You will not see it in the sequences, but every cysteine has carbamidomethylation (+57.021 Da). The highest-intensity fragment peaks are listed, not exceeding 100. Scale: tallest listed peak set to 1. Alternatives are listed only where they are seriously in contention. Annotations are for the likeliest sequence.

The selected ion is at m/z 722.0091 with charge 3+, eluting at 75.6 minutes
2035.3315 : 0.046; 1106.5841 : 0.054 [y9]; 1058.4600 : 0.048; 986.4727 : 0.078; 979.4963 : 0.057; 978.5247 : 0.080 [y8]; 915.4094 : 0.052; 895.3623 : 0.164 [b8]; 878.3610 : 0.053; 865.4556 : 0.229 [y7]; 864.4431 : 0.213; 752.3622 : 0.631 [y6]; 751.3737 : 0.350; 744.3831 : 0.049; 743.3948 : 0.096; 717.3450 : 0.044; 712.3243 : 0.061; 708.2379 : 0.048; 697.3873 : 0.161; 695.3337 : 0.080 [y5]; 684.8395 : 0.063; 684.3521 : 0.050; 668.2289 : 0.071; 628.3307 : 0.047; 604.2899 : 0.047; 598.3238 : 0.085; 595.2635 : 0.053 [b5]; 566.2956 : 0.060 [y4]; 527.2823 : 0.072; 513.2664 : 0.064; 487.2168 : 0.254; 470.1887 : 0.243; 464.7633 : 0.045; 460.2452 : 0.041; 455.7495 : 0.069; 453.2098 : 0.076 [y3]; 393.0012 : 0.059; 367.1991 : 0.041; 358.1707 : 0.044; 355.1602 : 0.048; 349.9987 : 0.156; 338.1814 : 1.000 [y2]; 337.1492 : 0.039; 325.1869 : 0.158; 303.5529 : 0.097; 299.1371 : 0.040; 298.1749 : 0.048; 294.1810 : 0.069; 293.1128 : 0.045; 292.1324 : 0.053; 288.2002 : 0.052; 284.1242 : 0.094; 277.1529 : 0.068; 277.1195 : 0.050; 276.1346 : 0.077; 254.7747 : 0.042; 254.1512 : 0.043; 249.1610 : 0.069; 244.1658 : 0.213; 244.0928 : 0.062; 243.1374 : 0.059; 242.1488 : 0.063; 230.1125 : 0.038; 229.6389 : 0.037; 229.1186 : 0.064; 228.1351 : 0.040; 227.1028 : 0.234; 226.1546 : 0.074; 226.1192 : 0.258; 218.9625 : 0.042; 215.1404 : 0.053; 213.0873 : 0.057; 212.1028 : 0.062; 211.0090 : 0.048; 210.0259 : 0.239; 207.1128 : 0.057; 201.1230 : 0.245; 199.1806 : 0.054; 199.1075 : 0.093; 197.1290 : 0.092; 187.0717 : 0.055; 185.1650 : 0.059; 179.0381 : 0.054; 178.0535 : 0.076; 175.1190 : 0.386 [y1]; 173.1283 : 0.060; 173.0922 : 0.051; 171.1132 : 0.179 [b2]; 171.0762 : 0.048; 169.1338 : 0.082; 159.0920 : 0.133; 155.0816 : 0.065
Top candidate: AVYTCNEGYQLLGEIN[Deamidated]YR (0.99)
Mods: deamidation on N16; Molecular formula: C95H142N24O32S; Error: +5.2 ppm; Bond coverage: 12 of 17; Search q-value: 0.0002; From protein: Complement factor H (CFH, P08603); Location: 110-127; Organism: Homo sapiens; Residues the ladder does not order: A1-V2, Y3-C5, N6-G8

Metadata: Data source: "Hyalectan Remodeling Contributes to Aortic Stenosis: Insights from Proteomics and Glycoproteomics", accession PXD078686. Origin (species): Homo sapiens. The sample: material: aortic valve leaflet; extract: 4 M guanidine hydrochloride extract (core matrisome), deglycosylated. The proteins underwent trypsin digestion. Instrument: Q Exactive HF; fragmentation: HCD.